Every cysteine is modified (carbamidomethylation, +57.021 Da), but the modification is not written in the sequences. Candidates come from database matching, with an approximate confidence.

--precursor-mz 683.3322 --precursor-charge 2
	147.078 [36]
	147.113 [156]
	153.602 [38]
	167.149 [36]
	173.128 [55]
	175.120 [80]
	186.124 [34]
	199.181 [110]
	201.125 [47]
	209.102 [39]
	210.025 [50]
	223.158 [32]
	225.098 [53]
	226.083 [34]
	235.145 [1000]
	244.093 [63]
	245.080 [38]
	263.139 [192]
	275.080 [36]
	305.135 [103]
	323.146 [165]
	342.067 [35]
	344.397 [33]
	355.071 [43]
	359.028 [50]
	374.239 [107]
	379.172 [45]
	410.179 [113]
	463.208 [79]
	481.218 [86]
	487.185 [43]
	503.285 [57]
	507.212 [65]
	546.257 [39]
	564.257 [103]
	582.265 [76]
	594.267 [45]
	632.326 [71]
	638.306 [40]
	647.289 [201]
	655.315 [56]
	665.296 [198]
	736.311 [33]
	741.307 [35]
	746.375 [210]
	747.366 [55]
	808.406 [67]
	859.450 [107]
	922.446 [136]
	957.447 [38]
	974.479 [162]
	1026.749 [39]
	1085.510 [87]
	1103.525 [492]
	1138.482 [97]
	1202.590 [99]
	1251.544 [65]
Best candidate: YVEDINEENIK
How sure: confident, 99%
Modified residues: none
Formula: C59H92N14O23
Matched intensity: 52%
Order not shown by the fragments: N9-I10
What each peak is:
235.145 → a2
1103.525 → y9
746.375 → y6
263.139 → b2
974.479 → y8
147.113 → y1
374.239 → y3
859.450 → y7
1202.590 → y10
1085.510 → y9-H2O
632.326 → y5
507.212 → b4
244.093 → int(NE)
503.285 → y4
957.447 → y8-NH3
226.083 → int(NE-H2O)

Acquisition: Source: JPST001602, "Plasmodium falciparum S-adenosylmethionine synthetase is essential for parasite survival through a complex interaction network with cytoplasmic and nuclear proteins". The sample: organism: Plasmodium falciparum; strain: NF54; extract: streptavidin pull-down of biotinylated proteins; method: nanoLC-MS/MS Orbitrap Exploris 480 DDA positive mode. Peptides were generated by digestion with trypsin. Fragmentation method: HCD.